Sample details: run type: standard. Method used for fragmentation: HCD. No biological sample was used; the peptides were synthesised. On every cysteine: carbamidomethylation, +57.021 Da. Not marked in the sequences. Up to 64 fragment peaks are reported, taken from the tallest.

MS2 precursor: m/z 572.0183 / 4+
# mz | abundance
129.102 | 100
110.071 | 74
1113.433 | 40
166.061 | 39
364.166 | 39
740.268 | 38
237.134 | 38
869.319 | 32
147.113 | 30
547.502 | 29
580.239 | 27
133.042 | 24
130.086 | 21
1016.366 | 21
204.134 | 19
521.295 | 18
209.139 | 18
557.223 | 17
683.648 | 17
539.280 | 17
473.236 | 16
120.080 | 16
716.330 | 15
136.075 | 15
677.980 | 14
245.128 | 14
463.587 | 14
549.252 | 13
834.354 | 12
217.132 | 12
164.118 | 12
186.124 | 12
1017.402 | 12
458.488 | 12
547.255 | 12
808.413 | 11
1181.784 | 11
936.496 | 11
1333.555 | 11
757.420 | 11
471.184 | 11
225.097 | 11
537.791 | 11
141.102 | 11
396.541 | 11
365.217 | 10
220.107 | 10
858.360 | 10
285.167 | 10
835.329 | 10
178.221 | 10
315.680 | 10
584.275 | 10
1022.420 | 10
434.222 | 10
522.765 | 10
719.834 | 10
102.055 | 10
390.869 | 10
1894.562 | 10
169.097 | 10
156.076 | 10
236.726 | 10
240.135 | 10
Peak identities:
mz,ion
147.113,y1 +K
204.134,y2 +G
364.166,y3 +C
580.239,y5 +SE
740.268,y6 +C
869.319,y7 +E
1113.433,y9 +PF
557.223,y9 2+
683.648,y17 3+
547.255,y18 4+ +H
237.134,b2 +VH
521.295,b4 +QR
757.420,b6 +VH
522.765,b9 2+ +TGE
129.102,y1-H2O
130.086,y1-NH3
186.124,y2-H2O
209.139,a2
217.132,int. PF-CO
245.128,int. PF
285.167,int. QR
102.055,imm(E)
110.071,imm(H)
120.080,imm(F)
133.042,imm(C(cam))
547.502,y18 4+ isotope
Sequences that fit:
* VHQRVHTGEKPFECSECGK	very strong
Modifications: only the fixed ones | Elemental formula: C95H149N31O31S2 | Calculated mass: 2284.0477 Da | Measured neutral mass: 2284.044 Da | Order taken from the database: Q3-R4, V5-H6, T7-E9, P11-F12, S15-E16